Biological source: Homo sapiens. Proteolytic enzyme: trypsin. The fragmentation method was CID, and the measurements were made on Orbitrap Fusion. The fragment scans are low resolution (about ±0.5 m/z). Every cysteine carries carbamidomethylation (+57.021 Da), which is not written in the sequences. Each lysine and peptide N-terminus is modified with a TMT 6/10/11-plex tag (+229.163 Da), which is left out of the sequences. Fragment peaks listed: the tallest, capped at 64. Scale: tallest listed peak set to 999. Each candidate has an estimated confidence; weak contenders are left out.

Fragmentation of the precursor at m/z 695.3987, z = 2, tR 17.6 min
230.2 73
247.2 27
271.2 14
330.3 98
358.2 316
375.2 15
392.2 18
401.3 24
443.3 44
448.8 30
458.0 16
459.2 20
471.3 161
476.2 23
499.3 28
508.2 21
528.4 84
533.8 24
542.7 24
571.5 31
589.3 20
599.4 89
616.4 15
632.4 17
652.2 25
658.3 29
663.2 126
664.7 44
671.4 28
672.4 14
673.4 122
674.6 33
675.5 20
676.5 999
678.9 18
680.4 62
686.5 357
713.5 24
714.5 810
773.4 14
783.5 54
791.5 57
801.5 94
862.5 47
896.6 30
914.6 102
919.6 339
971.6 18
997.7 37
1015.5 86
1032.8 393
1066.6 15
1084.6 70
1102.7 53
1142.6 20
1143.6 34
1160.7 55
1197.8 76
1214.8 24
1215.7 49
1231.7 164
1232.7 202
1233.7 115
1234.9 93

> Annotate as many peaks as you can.
271.2: y2-NH3; 330.3: a1; 358.2: b1; 443.3: a2; 471.3: b2; 476.2: y4; 528.4: b3; 589.3: y5; 599.4: b4; 676.5: y6; 686.5: prec-H2O^2+; 714.5: b5; 783.5: b6-H2O; 791.5: y7; 801.5: b6; 862.5: y8; 896.6: b7-H2O; 914.6: b7; 919.6: y9; 997.7: b8-H2O; 1015.5: b8; 1032.8: y10; 1084.6: b9-H2O; 1102.7: b9; 1197.8: b10-H2O; 1215.7: b10

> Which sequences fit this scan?
QLGADSLTSLR - high

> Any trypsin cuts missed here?
Zero missed sites.

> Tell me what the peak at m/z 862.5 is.
Assignment for m/z 862.5: y8, i.e. the last 8 residues (ADSLTSLR), charge 1+.

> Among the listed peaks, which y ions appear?
y4, y5, y6, y7, y8, y9 and y10.